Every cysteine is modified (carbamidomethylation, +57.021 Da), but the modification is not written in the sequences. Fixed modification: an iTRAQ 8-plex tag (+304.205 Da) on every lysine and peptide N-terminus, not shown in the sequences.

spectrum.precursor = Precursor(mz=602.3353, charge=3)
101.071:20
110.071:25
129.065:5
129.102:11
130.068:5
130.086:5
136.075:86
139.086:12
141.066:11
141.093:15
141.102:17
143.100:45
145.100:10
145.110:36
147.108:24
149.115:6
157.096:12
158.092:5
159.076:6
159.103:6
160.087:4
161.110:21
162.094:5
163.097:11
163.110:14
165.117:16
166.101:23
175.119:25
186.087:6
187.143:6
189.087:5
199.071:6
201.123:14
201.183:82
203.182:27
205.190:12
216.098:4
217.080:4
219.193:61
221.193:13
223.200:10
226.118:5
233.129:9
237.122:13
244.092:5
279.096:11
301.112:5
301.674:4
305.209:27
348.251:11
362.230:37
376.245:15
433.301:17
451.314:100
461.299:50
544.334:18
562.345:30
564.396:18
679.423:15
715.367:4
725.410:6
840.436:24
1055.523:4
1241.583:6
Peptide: GVTYDTGGADIK (prob. 99%)
Modified residues: only the fixed ones
Formula: C65[13C]14H129N19[15N]2O26
Theoretical neutral mass: 1803.9828 Da
Error: +0.7 ppm
Matched intensity: 39%
Source protein: Dipeptidase B, isoform A (Dip-B, Q9VFQ9)
Residues: 257-268
Protein's organism: Drosophila melanogaster
Measured neutral mass: 1803.984 Da
Assigned peaks: y1 +K at 451.314, y2 +I at 564.396, y3 +D at 679.423, b1 +G at 362.230, b2 +V at 461.299, b3 +T at 562.345, b4 +Y at 725.410, b5 +D at 840.436, b8 +TGG at 1055.523, b10 +AD at 1241.583, b3-H2O at 544.334, a2 at 433.301, GGA internal at 186.087, GAD internal at 244.092, GGAD internal at 301.112, immonium Y at 136.075, tag ion at 305.209

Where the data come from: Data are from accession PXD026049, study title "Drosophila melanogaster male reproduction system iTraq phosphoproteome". The sample was obtained from Drosophila melanogaster. Experimental condition: material: male reproductive system (testis, accessory gland, ejaculatory duct, ejaculatory bulb); extract: TiO2 phosphopeptide enrichment; mixed conditions: Wolbachia wMel-infected and uninfected males, 3 replicates each. Enzymatic digestion was performed using trypsin. Precursors were fragmented using HCD; instrument: Q Exactive HF.